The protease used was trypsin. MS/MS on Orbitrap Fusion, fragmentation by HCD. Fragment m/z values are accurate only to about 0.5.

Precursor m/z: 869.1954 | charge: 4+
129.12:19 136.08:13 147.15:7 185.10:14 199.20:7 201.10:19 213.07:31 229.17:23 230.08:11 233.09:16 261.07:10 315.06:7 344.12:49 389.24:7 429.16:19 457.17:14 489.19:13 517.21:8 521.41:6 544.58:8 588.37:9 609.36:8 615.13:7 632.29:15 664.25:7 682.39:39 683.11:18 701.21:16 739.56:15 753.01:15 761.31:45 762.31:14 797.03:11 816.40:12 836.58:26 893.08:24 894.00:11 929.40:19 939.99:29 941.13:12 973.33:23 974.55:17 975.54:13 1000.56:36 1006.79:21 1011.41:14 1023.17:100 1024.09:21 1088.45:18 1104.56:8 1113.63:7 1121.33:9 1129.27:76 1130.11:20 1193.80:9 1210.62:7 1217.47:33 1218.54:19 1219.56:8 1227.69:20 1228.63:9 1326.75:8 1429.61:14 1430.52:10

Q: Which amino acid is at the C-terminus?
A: Lysine, i.e. K.

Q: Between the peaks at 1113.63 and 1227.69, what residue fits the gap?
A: The gap equals 114.06 and corresponds to asparagine (N), which has a residue mass of 114.04.

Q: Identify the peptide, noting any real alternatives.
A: LDDLPKDYQEPDPYLDETVNIALDLAKLEK
Est. probability: 0.99
Could also be: none in contention

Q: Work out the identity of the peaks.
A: 129.12 -> y1-H2O, 136.08 -> Imm-Y, 147.15 -> y1, 201.10 -> a2, 229.17 -> b2, 344.12 -> b3, 389.24 -> y3, 429.16 -> a4, 457.17 -> b4, 517.21 -> y4, 588.37 -> y5, 609.36 -> b10++, 682.39 -> b6, 753.01 -> y20+++, 816.40 -> y7, 836.58 -> y15++, 893.08 -> y16++ or b15-H2O++, 929.40 -> y8, 1000.56 -> y9, 1006.79 -> y26+++, 1023.17 -> y18++, 1088.45 -> b9, 1113.63 -> y10, 1129.27 -> y20++, 1193.80 -> y21++, 1210.62 -> y11-NH3, 1217.47 -> b10, 1218.54 -> b10 isotope, 1227.69 -> y11, 1228.63 -> y11 isotope, 1326.75 -> y12, 1429.61 -> b12, 1430.52 -> b12 isotope

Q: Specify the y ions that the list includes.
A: y1, y3, y4, y5, y7, y8, y9, y10, y11, y12, y15, y18, y20, y21 and y26.